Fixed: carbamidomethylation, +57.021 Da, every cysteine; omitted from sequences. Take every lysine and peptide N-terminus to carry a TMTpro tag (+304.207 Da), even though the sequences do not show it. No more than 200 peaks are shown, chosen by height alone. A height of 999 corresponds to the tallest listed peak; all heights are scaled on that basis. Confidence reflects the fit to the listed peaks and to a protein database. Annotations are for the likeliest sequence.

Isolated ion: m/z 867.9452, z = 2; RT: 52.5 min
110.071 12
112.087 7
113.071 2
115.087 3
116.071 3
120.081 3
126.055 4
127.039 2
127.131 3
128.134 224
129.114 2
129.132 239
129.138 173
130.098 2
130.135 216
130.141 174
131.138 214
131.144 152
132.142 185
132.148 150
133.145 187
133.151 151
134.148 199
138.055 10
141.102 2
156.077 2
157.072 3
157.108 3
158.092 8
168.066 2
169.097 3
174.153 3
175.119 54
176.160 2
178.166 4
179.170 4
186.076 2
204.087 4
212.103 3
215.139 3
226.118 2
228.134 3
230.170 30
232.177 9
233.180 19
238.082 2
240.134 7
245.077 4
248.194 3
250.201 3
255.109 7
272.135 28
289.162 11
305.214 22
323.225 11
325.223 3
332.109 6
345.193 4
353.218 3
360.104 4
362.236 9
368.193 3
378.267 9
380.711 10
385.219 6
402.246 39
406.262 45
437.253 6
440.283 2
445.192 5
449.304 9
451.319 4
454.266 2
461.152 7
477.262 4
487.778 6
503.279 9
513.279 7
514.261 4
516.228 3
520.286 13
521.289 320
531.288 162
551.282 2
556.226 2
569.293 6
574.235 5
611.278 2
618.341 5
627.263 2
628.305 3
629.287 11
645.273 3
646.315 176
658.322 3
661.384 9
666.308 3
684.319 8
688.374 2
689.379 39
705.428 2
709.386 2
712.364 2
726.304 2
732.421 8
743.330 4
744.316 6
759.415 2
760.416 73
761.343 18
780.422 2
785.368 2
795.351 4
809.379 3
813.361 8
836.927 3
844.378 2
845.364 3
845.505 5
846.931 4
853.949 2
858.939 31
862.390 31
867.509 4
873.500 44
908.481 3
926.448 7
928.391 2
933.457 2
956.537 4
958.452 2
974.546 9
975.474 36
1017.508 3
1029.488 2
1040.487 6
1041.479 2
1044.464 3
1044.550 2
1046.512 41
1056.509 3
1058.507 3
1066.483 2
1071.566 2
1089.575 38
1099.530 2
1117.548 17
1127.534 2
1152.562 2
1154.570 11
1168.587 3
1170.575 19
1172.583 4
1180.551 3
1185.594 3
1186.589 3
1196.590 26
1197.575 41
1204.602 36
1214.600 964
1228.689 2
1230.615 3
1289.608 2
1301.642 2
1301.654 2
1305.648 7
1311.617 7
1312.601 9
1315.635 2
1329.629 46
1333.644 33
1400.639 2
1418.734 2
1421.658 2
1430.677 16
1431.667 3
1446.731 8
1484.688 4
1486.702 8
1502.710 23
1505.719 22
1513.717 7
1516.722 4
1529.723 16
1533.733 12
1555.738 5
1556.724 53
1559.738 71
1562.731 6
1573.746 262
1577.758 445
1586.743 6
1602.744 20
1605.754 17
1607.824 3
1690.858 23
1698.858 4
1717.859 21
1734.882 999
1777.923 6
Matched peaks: 175.119 y1 +R | 289.162 y2 +N | 402.246 y3 +I | 531.288 y4 +E | 646.315 y5 +D | 761.343 y6 +D | 862.390 y7 +T | 975.474 y8 +L | 1046.512 y9 +A | 1117.548 y10 +A | 1214.600 y11 +P | 1329.629 y12 +D | 406.262 b1 +T | 521.289 b2 +D | 618.341 b3 +P | 689.379 b4 +A | 760.416 b5 +A | 873.500 b6 +L | 974.546 b7 +T | 1089.575 b8 +D | 1204.602 b9 +D | 1333.644 b10 +E | 1446.731 b11 +I | 157.108 y1-H2O | 158.092 y1-NH3 | 272.135 y2-NH3 | 385.219 y3-NH3 | 513.279 y4-H2O | 514.261 y4-NH3 | 628.305 y5-H2O | 629.287 y5-NH3 | 743.330 y6-H2O | 744.316 y6-NH3 | 844.378 y7-H2O | 845.364 y7-NH3 | 958.452 y8-NH3 | 1029.488 y9-NH3 | 1099.530 y10-H2O | 1196.590 y11-H2O | 1197.575 y11-NH3 | 1311.617 y12-H2O | 1312.601 y12-NH3 | 503.279 b2-H2O | 956.537 b7-H2O | 1071.566 b8-H2O | 1315.635 b10-H2O | 378.267 a1 | 661.384 a4 | 732.421 a5 | 845.505 a6 | 1305.648 a10 | 1418.734 a11 | 858.939 parent-H2O 2+ | 1734.882 parent | 141.102 int. PA-CO | 169.097 int. PA | 215.139 int. LT | 228.134 int. IN | 240.134 int. PAA | 245.077 int. DE | 332.109 int. TDD | 353.218 int. PAAL | 360.104 int. DDE | 445.192 int. LTDD | 454.266 int. PAALT | 461.152 int. TDDE | 569.293 int. PAALTD | 112.087 Imm-R-NH3 | 129.114 Imm-R | 305.214 whole tag | 127.131 tag reporter | 128.134 tag reporter | 129.132 tag reporter | 129.138 tag reporter | 130.135 tag reporter | 130.141 tag reporter | 131.138 tag reporter | 131.144 tag reporter | 132.142 tag reporter | 132.148 tag reporter | 133.145 tag reporter | 133.151 tag reporter | 134.148 tag reporter
Sequence: TDPAALTDDEINR
Certainty: near certain
Other possibilities: none in contention
Modified residues: only the fixed ones; Molecular formula: C66[13C]7H120N18[15N]2O28; Calculated monoisotopic mass: 1733.8756 Da; Intensity explained: 80%; Bonds covered: 12 of 12; Measured neutral mass: 1733.876 Da; Order not fixed by the main ion series: none

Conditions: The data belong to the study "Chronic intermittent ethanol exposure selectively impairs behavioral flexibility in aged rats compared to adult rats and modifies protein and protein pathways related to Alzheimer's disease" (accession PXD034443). Organism of origin: Rattus norvegicus. Conditions of this sample: material: hippocampus; time: aged (70 weeks old at start); tmt mix: ethanol gavage and water gavage rats; fraction: 4. Proteolysis was carried out with trypsin. The experiment used Q Exactive HF as its mass spectrometer.